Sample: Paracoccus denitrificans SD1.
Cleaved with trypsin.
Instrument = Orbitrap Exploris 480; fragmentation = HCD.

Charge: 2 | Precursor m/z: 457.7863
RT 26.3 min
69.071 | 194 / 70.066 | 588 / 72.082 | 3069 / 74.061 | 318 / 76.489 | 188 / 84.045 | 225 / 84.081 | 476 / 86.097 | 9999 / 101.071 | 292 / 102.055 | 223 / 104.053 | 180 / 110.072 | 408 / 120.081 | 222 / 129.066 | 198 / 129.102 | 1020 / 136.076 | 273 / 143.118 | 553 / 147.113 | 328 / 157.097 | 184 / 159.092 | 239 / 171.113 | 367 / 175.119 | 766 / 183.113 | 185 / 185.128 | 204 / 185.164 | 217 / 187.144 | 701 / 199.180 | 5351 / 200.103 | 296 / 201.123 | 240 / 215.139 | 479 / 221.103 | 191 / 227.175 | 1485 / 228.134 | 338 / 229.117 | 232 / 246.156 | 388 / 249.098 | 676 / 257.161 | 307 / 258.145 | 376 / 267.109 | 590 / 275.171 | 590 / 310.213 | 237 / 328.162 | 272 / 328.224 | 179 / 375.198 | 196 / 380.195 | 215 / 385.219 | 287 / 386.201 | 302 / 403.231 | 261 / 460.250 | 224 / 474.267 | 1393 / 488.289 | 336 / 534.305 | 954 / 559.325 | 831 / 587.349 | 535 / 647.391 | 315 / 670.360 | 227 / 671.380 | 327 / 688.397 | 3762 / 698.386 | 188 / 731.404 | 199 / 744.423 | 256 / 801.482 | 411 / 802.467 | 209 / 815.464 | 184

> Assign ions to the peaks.
immonium T: 74.061
immonium Q-NH3: 84.045
immonium K-NH3: 84.081
immonium L/I: 86.097
immonium Q: 101.071
y(1)-H2O: 129.102
y(1): 147.113
int IA: 185.128
int IT-CO: 187.144
a(2): 199.180
int AQ: 200.103
int IT: 215.139
b(2): 227.175
y(2)-H2O: 257.161
y(2)-NH3: 258.145
y(2): 275.171
b(3)-H2O: 310.213
int AQQ: 328.162
b(3): 328.224
y(3)-H2O: 385.219
y(3)-NH3: 386.201
y(3): 403.231
y(4): 474.267
y(5): 587.349
y(6): 688.397
y(7): 801.482

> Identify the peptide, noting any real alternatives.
{"IITIAQQK": "very high, 99%"}

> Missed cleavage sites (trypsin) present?
Zero.

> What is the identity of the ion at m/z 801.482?
At m/z 801.482: y(7), corresponding to the last 7 residues (ITIAQQK), charge 1+.

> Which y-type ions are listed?
y1, y2, y3, y4, y5, y6 and y7.